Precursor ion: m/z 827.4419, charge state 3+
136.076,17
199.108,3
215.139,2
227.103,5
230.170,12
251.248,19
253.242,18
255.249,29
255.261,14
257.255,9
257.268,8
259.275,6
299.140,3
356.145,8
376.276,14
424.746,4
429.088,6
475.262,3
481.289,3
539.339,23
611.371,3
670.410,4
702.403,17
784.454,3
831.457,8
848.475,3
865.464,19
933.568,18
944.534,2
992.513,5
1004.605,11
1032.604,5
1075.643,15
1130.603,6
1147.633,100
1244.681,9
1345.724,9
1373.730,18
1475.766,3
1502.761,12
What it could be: {"[TMT6plex]-LREYGIADPEEIYYYK[TMT6plex]": 0.99}
Theoretical neutral mass: 2479.3041 Da | Intensity explained: 65% | Bond coverage: 11 of 15 | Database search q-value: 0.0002 | Order not fixed by the main ion series: L1-G5
Assignments:
136.076,17 Imm-Y
199.108,3 int. PE-CO
215.139,2 unassigned
227.103,5 int. PE
230.170,12 tag ion
251.248,19 unassigned
253.242,18 unassigned
255.249,29 unassigned
255.261,14 unassigned
257.255,9 unassigned
257.268,8 unassigned
259.275,6 unassigned
299.140,3 unassigned
356.145,8 int. PEE
376.276,14 y(1)+
424.746,4 b(5)++
429.088,6 unassigned
475.262,3 unassigned
481.289,3 b(6)++
539.339,23 y(2)+
611.371,3 b(3)-NH3+
670.410,4 unassigned
702.403,17 y(3)+
784.454,3 unassigned
831.457,8 b(5)-NH3+
848.475,3 b(5)+
865.464,19 y(4)+
933.568,18 unassigned
944.534,2 b(6)-NH3+
992.513,5 unassigned
1004.605,11 a(7)+
1032.604,5 b(7)+
1075.643,15 unassigned
1130.603,6 b(8)-NH3+
1147.633,100 b(8)+
1244.681,9 b(9)+
1345.724,9 a(10)+
1373.730,18 b(10)+
1475.766,3 unassigned
1502.761,12 b(11)+

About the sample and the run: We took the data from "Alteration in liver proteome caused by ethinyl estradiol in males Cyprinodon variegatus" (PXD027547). The sample derives from Cyprinodon variegatus. Experimental condition: run type: fraction series; material: liver; sex: male; TMT mix: 5 ethinyl estradiol 100 ng/L pools and 5 solvent control (DMSO) pools; time: 7 days exposure. Proteins were cut into peptides with trypsin. Instrument for these spectra: LTQ Orbitrap Elite.